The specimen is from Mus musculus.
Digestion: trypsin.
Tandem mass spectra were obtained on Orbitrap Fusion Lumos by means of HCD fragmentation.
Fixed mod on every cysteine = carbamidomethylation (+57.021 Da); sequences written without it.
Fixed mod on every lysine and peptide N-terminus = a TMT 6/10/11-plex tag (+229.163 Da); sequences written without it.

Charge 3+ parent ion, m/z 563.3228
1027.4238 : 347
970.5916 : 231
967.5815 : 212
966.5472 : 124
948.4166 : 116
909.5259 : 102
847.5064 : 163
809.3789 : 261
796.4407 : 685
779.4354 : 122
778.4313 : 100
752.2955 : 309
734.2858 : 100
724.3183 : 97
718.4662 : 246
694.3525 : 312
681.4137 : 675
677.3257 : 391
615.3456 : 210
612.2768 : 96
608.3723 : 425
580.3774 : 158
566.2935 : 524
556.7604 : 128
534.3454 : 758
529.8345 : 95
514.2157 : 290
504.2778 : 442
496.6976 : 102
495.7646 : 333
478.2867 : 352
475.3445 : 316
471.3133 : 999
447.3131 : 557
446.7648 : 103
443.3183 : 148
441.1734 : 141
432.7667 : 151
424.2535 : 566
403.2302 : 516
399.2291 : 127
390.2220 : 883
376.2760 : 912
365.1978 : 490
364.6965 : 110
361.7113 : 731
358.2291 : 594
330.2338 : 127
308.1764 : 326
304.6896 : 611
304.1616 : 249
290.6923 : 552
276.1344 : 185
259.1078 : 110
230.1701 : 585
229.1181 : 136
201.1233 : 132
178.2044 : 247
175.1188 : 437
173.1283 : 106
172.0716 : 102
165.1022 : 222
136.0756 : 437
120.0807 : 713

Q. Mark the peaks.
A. 376.2760 (y1 +K); 447.3131 (y2 +A); 534.3454 (y3 +S); 681.4137 (y4 +F); 796.4407 (y5 +D); 909.5259 (y6 +L); 966.5472 (y7 +G); 358.2291 (b1 +Q); 471.3133 (b2 +L); 608.3723 (b3 +H); 304.6896 (b3²⁺); 361.7113 (b4²⁺ +N); 779.4354 (b5 +G); 390.2220 (b5²⁺); 446.7648 (b6²⁺ +L); 504.2778 (b7²⁺ +D); 778.4313 (y5-H2O); 495.7646 (b7-NH3²⁺); 330.2338 (a1); 443.3183 (a2); 580.3774 (a3); 172.0716 (internal NG); 201.1233 (internal LD-CO); 229.1181 (internal LD); 120.0807 (F immonium); 230.1701 (intact tag)

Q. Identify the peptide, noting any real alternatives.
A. QLHNGLDFSAK - secure

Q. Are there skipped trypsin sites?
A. The peptide contains none.

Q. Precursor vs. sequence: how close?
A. +0.4 ppm, based on a calculated m/z of 563.3226.